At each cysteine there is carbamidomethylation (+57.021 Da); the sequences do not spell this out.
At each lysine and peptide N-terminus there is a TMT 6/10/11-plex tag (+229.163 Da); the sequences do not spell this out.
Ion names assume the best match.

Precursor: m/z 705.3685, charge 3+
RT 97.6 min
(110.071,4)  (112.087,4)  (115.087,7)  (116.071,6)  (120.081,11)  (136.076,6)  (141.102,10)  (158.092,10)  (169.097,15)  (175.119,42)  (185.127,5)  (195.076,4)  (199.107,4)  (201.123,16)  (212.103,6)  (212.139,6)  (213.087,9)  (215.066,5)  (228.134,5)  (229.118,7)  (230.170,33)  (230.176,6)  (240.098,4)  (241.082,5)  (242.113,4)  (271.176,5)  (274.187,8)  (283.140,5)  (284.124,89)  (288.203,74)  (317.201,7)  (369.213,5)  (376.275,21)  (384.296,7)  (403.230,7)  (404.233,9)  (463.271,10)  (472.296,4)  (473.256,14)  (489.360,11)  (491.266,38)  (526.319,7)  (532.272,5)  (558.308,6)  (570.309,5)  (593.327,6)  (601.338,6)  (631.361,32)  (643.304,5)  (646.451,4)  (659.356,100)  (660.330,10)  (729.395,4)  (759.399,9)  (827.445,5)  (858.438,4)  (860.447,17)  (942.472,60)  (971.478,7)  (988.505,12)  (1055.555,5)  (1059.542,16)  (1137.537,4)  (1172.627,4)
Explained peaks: 175.119 is y1 +R, 288.203 is y2 +L, 403.230 is y3 +D, 532.272 is y4 +E, 660.330 is y5 +Q, 759.399 is y6 +V, 860.447 is y7 +T, 988.505 is y8 +Q, 1059.542 is y9 +A, 1172.627 is y10 +I, 317.201 is b1 +S, 404.233 is b2 +S, 491.266 is b3 +S, 659.356 is b5 +PA, 827.445 is b7 +PA, 942.472 is b8 +D, 1055.555 is b9 +I, 158.092 is y1-NH3, 271.176 is y2-NH3, 643.304 is y5-NH3, 971.478 is y8-NH3, 473.256 is b3-H2O, 570.309 is b4-H2O, 463.271 is a3, 631.361 is a5, 141.102 is PA-CO internal, 169.097 is PA internal, 185.127 is IA internal, 201.123 is TV internal, 228.134 is VQ internal, 229.118 is DI internal, 284.124 is PAD internal, 112.087 is immonium R-NH3, 230.170 is intact tag
Likeliest peptide: SSSPAPADIAQTVQEDLR (firm, 99%)
Chemical formula: C86[13C]4H149N24[15N]O33 | Monoisotopic mass: 2113.0854 Da | Precursor mass error: -0.8 ppm | Backbone bonds with an ion: 15 of 17 | Measured neutral mass: 2113.084 Da

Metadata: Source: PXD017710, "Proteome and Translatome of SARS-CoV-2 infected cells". Sample species: Homo sapiens. The sample: run type: fraction series; material: cells; fraction: 1. Enzyme used for proteolysis: trypsin. Spectra were acquired by HCD fragmentation; the instrument was Q Exactive HF.